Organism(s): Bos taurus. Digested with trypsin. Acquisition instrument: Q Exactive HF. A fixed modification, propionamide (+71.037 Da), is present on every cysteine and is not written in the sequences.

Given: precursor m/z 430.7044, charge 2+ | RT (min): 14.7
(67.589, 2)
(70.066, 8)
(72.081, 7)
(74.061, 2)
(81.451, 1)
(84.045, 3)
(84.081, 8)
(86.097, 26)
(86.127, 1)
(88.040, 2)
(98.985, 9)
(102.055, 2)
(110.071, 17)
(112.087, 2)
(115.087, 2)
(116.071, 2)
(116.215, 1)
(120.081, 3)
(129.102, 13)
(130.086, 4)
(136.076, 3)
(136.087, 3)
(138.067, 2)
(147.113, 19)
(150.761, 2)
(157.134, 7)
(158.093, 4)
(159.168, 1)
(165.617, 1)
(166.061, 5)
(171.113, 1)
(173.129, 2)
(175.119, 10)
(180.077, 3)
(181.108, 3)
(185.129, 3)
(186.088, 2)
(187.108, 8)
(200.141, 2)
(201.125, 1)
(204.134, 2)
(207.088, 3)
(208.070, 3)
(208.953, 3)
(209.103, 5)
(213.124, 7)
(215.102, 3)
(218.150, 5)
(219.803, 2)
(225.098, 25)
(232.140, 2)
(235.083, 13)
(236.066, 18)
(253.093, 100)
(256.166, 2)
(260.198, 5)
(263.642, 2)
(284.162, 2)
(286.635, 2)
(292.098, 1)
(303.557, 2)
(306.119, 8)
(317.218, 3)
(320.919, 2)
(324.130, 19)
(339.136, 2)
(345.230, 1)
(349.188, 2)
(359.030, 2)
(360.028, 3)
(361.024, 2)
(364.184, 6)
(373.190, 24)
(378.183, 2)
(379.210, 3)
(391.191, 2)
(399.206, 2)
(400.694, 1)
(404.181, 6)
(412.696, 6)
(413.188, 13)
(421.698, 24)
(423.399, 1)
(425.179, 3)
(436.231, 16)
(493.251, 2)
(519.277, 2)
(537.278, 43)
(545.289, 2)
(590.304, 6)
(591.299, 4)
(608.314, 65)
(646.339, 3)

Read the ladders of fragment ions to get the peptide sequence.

Precursor at m/z 430.7044 and 2+, hence neutral mass 859.394 Da.

For the y series, read from the C-terminus and start from water plus a proton (19.018):
y1 175.119: +156.101 = R
y2 232.140: +57.021 = G
y3 379.210: +147.070 = F
y4 436.231: +57.021 = G
y5 537.278: +101.047 = T
y6 608.314: +71.036 = A
From the final y ion to the full peptide (MH+): 252.09 = a gap that fits D + H (order open)

From the N-terminus, the b series, with one proton (1.007) as its origin:
b2 253.093: +252.086 = a gap that fits D + H (order open)
b3 324.130: +71.037 = A
b4 425.179: +101.049 = T

These steps get as far as [252.086]ATGFGR, leaving the gaps open.

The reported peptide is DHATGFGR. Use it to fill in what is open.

252.086 Da is DH, whose residues add up to 252.086.
Its calculated mass is 859.394 Da, and the precursor gives 859.394.

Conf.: 99%
Explained peaks:
- immonium T, 74.061
- a1, 88.040
- immonium H, 110.071
- immonium R-NH3, 112.087
- immonium F, 120.081
- y1-NH3, 158.093
- y1, 175.119
- internal HA-CO, 181.108
- internal HA, 209.103
- a2, 225.098
- y2, 232.140
- b2-H2O, 235.083
- b2, 253.093
- b3-H2O, 306.119
- b3, 324.130
- y7-H2O++, 364.184
- y7++, 373.190
- y3, 379.210
- p-H2O++, 421.698
- b4, 425.179
- y4, 436.231
- y5, 537.278
- y6-H2O, 590.304
- y6, 608.314